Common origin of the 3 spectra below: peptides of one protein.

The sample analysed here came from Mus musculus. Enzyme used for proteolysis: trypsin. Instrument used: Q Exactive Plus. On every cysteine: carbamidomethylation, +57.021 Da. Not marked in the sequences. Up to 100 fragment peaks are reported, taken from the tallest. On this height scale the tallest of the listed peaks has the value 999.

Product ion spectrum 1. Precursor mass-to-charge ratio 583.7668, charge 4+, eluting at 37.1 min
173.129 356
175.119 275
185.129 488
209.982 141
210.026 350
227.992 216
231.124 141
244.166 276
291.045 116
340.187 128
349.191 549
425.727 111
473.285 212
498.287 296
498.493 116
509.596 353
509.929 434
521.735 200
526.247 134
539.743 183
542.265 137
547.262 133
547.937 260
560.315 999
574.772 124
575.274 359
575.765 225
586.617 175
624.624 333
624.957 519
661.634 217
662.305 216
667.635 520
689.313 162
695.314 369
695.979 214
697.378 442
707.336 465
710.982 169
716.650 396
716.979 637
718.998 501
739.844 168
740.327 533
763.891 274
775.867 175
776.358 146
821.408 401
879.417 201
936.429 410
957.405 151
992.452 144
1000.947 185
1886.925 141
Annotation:
175.119  y1 +R
473.285  y4 +AVQ
560.315  y5 +S
697.378  y6 +H
349.191  y6++
763.891  y13++
509.596  y13+++
821.408  y14++ +D
547.937  y14+++
936.429  y16++ +N[Deamidated]D
624.624  y16+++
1000.947  y17++ +E
667.635  y17+++
716.650  y18+++ +M[Oxidation]
740.327  y19+++ +A
185.129  b2 +IA
340.187  y6-H2O++
957.405  b17-NH3++
509.929  y13+++ 13C
624.957  y16+++ 13C
716.979  y18+++ 13C
Proposed sequence: IAM[Oxidation]EN[Deamidated]DDGRTEEEKHSAVQR - very likely

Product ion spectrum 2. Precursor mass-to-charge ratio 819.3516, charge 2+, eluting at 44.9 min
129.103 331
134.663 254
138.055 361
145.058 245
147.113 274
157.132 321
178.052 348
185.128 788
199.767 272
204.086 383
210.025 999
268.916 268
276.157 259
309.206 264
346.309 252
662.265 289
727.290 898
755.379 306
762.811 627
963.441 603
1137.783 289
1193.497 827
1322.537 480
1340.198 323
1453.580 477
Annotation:
147.113  y1 +K
276.157  y2 +E
963.441  y8
1193.497  y10 +N[Deamidated]D
1322.537  y11 +E
1453.580  y12 +M
727.290  y12++
762.811  y13++ +A
185.128  b2 +IA
129.103  y1-H2O
157.132  a2
Proposed sequence: IAMEN[Deamidated]DDGRTEEEK - very likely

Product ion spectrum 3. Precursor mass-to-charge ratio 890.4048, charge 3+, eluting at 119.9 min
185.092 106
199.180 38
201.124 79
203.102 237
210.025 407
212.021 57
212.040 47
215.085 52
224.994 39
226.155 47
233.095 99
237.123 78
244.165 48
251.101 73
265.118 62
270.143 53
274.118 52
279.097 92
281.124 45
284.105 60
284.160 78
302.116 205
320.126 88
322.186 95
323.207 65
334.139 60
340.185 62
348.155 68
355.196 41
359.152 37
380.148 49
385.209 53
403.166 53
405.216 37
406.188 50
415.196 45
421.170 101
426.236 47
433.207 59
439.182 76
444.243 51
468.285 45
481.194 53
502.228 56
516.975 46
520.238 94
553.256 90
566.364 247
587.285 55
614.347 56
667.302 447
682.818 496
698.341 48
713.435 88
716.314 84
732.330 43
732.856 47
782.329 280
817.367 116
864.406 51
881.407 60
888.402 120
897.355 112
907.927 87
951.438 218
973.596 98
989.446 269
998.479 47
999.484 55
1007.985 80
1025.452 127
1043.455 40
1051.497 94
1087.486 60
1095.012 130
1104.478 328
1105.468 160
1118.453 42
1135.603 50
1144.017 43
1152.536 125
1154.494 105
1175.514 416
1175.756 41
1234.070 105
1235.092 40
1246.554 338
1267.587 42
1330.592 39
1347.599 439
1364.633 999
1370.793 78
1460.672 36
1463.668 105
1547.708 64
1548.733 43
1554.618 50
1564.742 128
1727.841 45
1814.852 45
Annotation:
322.186  y2 +FR
667.302  y5 +SEE
782.329  y6 +N[Deamidated]
897.355  y7 +D
1025.452  y8 +K
1154.494  y9 +E
1267.587  y10 +L
1364.633  y11 +P
682.818  y11++
1564.742  y13 +TV
864.406  y14++ +Y
1814.852  y15 +S
907.927  y15++
951.438  y16++ +S
1007.985  y17++ +L
1051.497  y18++ +S
1095.012  y19++ +S
1152.536  y20++ +D
1234.070  y21++ +Y
203.102  b2 +TT
481.194  b4 +YD
1105.468  b10
1347.599  y11-NH3
1547.708  y13-NH3
1144.017  y20-NH3++
185.092  b2-H2O
348.155  b3-H2O
201.124  internal SL
237.123  internal TY-CO
251.101  internal SY
265.118  internal TY
279.097  internal YD
340.185  internal PLE
439.182  internal SSYT
Proposed sequence: TTYDSSLSSYTVPLEKDN[Deamidated]SEEFR - near certain

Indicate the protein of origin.
Ataxin-2-like protein (Atxn2l, Q7TQH0).

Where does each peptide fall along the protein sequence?
TTYDSSLSSYTVPLEKDNSEEFR (266-288), IAMENDDGRTEEEK (311-324), IAMENDDGRTEEEKHSAVQR (311-330).

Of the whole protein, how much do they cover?
Sequence coverage is 4% (43 of 1049 residues).